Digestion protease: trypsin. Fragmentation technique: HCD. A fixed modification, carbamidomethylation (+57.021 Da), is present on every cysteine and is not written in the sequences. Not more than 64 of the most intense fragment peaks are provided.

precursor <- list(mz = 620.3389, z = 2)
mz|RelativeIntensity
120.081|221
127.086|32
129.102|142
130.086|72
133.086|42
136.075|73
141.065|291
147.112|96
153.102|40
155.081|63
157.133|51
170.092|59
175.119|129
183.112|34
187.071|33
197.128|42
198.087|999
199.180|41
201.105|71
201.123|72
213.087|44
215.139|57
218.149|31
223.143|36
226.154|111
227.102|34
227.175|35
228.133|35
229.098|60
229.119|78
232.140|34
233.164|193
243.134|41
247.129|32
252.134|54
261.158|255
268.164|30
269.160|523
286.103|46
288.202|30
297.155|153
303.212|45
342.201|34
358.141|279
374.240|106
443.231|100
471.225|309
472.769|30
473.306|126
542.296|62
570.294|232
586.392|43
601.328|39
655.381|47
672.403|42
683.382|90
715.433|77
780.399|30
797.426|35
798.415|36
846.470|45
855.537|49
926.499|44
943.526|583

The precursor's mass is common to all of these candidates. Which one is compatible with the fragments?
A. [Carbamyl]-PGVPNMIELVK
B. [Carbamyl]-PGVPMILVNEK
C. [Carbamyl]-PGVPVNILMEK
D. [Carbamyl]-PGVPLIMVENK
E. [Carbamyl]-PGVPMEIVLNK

[Carbamyl]-PGVPMEIVLNK, choice E. b and y ions matched to peaks: 6 for A, 7 for B, 6 for C, 7 for D and 11 for E.

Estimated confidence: almost certain
Annotated peaks:
y1-H2O	129.102
y1-NH3	130.086
b1	141.065
y1	147.112
a2	170.092
int VP	197.128
b2	198.087
int PM-CO	201.105
int EI-CO	215.139
int LN	228.133
int PM	229.098
int EI	243.134
y2	261.158
a3	269.160
b3	297.155
int EIV	342.201
int PME	358.141
y3	374.240
int PMEI	471.225
y4	473.306
int PMEIV	570.294
y5	586.392
int PMEIVL	683.382
y6	715.433
y7	846.470
y8-NH3	926.499
y8	943.526